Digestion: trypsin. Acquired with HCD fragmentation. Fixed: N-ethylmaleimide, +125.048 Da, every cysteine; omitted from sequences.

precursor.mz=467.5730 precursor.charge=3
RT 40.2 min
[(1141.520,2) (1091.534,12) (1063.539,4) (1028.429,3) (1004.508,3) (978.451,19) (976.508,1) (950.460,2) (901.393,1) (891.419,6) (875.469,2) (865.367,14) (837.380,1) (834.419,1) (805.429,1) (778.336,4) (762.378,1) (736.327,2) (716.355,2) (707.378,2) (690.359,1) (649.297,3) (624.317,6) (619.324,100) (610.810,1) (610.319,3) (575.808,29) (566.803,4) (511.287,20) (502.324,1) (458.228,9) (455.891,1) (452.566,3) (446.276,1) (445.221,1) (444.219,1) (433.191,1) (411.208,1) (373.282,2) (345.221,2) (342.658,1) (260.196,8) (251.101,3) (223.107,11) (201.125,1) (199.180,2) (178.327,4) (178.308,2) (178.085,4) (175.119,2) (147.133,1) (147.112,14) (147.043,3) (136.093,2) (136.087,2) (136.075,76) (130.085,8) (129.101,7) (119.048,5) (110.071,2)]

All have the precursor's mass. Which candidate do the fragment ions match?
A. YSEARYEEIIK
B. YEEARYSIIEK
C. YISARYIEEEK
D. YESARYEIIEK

YSEARYEEIIK, labeled A. Ion matches (b and y): 10 for A, 4 for B, 2 for C and 4 for D.

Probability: 99%
Peak labels: 129.10 [y1-H2O] | 130.09 [y1-NH3] | 136.08 [immonium Y] | 147.11 [y1] | 223.11 [a2] | 251.10 [b2] | 260.20 [y2] | 373.28 [y3] | 444.22 [internal SEAR] | 502.32 [y4] | 511.29 [y8^2] | 566.80 [y9-H2O^2] | 575.81 [y9^2] | 610.32 [y10-H2O^2] | 610.81 [y10-NH3^2] | 619.32 [y10^2] | 1028.43 [b8] | 1141.52 [b9]